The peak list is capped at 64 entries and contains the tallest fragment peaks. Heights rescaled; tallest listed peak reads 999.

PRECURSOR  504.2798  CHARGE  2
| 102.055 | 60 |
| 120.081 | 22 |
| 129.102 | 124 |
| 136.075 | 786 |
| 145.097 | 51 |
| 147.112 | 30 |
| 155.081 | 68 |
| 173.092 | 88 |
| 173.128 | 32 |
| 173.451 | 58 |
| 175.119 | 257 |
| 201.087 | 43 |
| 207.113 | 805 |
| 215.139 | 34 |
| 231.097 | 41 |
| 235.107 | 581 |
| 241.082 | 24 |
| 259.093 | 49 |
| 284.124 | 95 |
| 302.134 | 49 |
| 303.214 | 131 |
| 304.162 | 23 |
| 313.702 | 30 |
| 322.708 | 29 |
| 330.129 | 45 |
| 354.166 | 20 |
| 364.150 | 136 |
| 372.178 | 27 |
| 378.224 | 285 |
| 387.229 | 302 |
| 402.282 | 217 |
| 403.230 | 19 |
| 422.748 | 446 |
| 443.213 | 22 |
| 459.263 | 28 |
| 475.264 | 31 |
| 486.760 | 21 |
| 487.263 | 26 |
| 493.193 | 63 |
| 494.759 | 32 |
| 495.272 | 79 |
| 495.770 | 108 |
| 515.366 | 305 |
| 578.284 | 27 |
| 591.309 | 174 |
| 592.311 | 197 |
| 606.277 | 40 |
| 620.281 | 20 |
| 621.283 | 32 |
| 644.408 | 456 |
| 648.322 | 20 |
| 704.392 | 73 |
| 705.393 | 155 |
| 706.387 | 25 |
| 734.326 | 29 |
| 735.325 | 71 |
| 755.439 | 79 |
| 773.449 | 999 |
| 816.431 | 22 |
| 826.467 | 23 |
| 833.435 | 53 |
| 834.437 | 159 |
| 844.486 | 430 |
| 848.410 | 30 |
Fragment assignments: y1 at 175.119 | y2 at 303.214 | y3 at 402.282 | y4 at 515.366 | y5 at 644.408 | y5(2+) at 322.708 | y6 at 773.449 | y6(2+) at 387.229 | y7 at 844.486 | y7(2+) at 422.748 | b2 at 235.107 | b3 at 364.150 | b4 at 493.193 | b5 at 606.277 | b7 at 833.435 | y5-H2O(2+) at 313.702 | y6-H2O at 755.439 | y6-H2O(2+) at 378.224 | a2 at 207.113 | a5 at 578.284 | p-H2O(2+) at 495.272 | p-NH3(2+) at 495.770 | internal AE-CO at 173.092 | internal AE at 201.087 | internal EE-CO at 231.097 | internal EE-H2O at 241.082 | internal EE at 259.093 | internal AEE at 330.129 | internal EEL-H2O at 354.166 | internal EEL at 372.178 | internal AEEL at 443.213 | imm. E at 102.055 | imm. Y at 136.075
Peptide candidates:
* YAEELVKR (prob. 0.99)
Modifications: none; Calculated mass: 1006.5447 Da; Error: +0.3 ppm; Matched intensity: 80%

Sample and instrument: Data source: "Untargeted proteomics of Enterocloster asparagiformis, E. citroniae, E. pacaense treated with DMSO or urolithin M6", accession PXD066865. Recorded for this sample: material: cell lysate; treatment: vehicle (DMSO); time: 4 h. The peptides come from proteins digested with trypsin. Source instrument: Orbitrap Fusion.